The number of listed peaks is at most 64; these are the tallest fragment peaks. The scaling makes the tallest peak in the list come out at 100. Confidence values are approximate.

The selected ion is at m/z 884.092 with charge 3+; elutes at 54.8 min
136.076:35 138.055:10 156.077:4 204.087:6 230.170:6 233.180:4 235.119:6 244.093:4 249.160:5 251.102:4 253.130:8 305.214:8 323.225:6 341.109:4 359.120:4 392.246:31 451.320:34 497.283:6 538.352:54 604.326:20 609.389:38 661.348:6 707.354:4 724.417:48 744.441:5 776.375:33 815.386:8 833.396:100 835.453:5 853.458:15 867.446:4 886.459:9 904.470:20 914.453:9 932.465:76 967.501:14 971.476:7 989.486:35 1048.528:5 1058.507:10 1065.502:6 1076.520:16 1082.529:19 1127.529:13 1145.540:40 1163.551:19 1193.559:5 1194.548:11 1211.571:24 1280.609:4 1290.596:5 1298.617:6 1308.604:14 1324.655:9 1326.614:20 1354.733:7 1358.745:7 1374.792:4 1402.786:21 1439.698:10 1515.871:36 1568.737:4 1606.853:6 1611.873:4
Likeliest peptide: [+304.2071]-SPDGDGVGSSYIEDNEDASK[+304.2071] (near certain)
Molecular formula: C98[13C]14H174N24[15N]4O45; Intensity explained: 82%; Cleavages seen: 18 of 19; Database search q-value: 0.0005; Measured neutral mass: 2649.254 Da; Order not fixed by the main ion series: P2-D3
Matched peaks:
Imm-Y 136.08
int(NE) 244.09
int(SY) 251.10
intact tag 305.21
int(EDN-H2O) 341.11
int(EDN) 359.12
b1 392.25
y1 451.32
y2 538.35
b3 604.33
y3 609.39
b4 661.35
y4 724.42
b5 776.38
b6-H2O 815.39
b6 833.40
y5-H2O 835.45
y5 853.46
a7 904.47
b7-H2O 914.45
b7 932.47
y6 967.50
b8-H2O 971.48
b8 989.49
a9 1048.53
b9-H2O 1058.51
y7-NH3 1065.50
b9 1076.52
y7 1082.53
b10-H2O 1145.54
b10 1163.55
y8-H2O 1193.56
y8-NH3 1194.55
y8 1211.57
a11 1298.62
b11-H2O 1308.60
y9 1324.66
b11 1326.61
b12 1439.70
b13 1568.74

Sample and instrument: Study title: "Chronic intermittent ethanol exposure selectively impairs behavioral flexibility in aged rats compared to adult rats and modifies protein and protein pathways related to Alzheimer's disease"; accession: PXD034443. Organism of origin: Rattus norvegicus. Sample conditions: material: hippocampus; time: aged (70 weeks old at start); tmt mix: ethanol gavage and water gavage rats; fraction: 5. The digest was prepared with trypsin. Tandem mass spectra were obtained on Q Exactive HF.